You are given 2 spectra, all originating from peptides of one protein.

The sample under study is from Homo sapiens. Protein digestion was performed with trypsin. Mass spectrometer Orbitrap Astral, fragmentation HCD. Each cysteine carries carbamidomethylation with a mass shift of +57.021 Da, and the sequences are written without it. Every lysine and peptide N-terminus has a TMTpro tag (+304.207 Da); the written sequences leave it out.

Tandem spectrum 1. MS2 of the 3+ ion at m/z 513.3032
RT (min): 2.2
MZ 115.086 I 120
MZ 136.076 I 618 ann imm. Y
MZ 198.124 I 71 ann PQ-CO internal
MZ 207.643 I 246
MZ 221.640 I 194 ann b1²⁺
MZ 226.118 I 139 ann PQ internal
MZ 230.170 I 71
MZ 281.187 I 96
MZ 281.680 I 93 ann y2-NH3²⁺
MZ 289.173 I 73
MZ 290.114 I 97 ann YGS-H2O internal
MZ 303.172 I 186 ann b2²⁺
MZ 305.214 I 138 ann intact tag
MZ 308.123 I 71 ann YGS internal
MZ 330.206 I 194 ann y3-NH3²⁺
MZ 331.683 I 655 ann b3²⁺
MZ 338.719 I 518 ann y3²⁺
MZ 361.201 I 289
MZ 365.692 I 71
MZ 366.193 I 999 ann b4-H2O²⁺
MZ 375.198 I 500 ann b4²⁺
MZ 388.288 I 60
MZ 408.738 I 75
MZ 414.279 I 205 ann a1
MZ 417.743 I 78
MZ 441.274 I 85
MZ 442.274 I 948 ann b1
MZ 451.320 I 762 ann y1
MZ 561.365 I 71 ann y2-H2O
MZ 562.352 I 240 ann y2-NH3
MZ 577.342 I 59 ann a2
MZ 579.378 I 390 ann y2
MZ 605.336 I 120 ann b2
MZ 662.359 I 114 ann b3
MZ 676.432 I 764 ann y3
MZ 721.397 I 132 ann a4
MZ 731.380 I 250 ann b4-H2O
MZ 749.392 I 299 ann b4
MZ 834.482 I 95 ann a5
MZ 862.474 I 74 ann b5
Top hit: HYGSLPQK (0.99)

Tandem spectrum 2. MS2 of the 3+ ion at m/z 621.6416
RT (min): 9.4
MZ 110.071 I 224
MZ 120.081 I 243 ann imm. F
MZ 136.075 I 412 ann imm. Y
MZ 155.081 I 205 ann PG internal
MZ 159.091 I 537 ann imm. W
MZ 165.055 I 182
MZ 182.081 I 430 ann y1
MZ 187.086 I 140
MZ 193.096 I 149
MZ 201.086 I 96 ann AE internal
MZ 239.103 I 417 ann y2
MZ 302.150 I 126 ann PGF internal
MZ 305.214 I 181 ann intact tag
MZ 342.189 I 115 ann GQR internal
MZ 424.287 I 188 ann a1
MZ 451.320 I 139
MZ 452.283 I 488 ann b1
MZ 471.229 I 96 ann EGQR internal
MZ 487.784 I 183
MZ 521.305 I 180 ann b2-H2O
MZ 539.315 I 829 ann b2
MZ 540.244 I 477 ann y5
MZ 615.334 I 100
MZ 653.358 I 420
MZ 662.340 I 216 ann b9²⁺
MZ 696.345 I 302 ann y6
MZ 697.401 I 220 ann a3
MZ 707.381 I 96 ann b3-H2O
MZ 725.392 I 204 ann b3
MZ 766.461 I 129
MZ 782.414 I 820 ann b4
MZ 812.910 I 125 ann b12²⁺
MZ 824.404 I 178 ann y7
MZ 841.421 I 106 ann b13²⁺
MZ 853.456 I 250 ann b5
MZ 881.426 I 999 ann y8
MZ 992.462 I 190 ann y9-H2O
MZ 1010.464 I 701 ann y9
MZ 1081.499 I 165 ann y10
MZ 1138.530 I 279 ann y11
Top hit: FSWGAEGQRPGFGY (0.99)

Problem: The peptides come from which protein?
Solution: Myelin basic protein (MBP, P02686).

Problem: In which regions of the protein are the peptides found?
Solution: HYGSLPQK (202-209), FSWGAEGQRPGFGY (248-261).

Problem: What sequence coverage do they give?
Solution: Residues covered: 22; residues in the protein: 304; coverage: 7%.